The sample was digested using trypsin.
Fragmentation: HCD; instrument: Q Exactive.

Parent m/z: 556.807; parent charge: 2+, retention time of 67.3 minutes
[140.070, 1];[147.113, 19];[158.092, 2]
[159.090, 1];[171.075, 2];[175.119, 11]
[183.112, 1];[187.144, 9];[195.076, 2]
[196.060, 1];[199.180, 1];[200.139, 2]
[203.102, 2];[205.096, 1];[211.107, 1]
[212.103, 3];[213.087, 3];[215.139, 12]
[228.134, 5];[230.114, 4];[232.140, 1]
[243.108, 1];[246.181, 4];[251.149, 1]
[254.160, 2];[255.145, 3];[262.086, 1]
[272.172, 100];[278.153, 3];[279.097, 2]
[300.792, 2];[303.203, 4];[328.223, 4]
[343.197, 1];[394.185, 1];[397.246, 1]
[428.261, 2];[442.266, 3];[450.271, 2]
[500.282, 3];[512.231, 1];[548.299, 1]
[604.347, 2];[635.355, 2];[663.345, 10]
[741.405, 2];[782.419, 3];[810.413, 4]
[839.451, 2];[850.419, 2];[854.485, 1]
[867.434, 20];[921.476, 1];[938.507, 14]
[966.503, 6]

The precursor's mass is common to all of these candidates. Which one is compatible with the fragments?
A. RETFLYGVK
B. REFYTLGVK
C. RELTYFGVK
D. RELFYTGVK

C. Matched b and y ions: 6 for A, 6 for B, 9 for C and 6 for D.

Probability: 0.99
Peak identities: 147.11: y1, 246.18: y2, 303.20: y3, 450.27: y4, 500.28: b4, 548.30: precursor-NH3++, 663.35: b5, 782.42: a6, 810.41: b6, 867.43: b7, 938.51: a8, 966.50: b8